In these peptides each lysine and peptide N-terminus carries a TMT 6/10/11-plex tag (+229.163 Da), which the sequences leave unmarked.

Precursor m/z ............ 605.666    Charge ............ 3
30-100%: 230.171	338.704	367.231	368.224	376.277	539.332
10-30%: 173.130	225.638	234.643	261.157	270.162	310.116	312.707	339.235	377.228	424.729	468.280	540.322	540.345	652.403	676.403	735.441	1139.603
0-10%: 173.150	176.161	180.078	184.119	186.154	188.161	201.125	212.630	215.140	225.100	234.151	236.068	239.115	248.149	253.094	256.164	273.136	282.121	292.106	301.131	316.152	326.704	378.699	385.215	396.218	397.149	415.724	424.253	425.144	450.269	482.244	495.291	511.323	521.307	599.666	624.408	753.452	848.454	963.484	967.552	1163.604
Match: HTAITVDGDHYK
Confidence in the match: confident
Close rivals: n/a
Elemental formula: C75[13C]8H129N19[15N]2O24
Calculated mass: 1813.9728 Da
Matched intensity: 74%
Bonds covered: 10 of 11
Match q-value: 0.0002
Protein's organism: Drosophila melanogaster
Precursor neutral mass: 1813.976 Da
Residues the ladder does not order: H10-Y11
Fragment annotation: {"173.130": "int TV-CO", "184.119": "b_1²⁺", "201.125": "int TV", "215.140": "int IT", "225.100": "int DH-CO", "225.638": "b_2-H2O²⁺", "230.171": "cleaved tag", "234.643": "b_2²⁺", "253.094": "int DH", "261.157": "b_3-H2O²⁺", "270.162": "b_3²⁺", "273.136": "int HY-CO", "301.131": "int HY", "310.116": "int GDH", "316.152": "int TVD", "326.704": "b_4²⁺", "338.704": "y_3²⁺", "339.235": "a_1", "367.231": "b_1", "368.224": "b_5-H2O²⁺", "376.277": "y_1", "377.228": "b_5²⁺", "396.218": "y_4²⁺", "415.724": "y_5-H2O²⁺", "424.729": "y_5²⁺", "425.144": "int DGDH", "450.269": "b_2-H2O", "468.280": "b_2", "482.244": "y_6²⁺", "511.323": "a_3", "521.307": "b_3-H2O", "599.666": "parent-H2O³⁺", "624.408": "a_4", "652.403": "b_4", "676.403": "y_3", "735.441": "b_5-H2O", "753.452": "b_5", "848.454": "y_5", "963.484": "y_6", "967.552": "b_7", "1139.603": "b_9", "1163.604": "y_8"}

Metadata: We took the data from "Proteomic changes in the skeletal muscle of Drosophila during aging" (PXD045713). Taxonomy: Drosophila melanogaster. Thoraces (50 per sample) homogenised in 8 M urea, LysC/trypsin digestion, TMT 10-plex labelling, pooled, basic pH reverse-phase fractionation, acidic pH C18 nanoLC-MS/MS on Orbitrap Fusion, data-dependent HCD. The sample: run type: fraction series; strain: w1118; material: thorax (skeletal muscle), male; mixed conditions: age 1 week and 8 weeks; fraction: 13. Proteins were subjected to digestion with trypsin. Instrument: Orbitrap Fusion; fragmentation: HCD.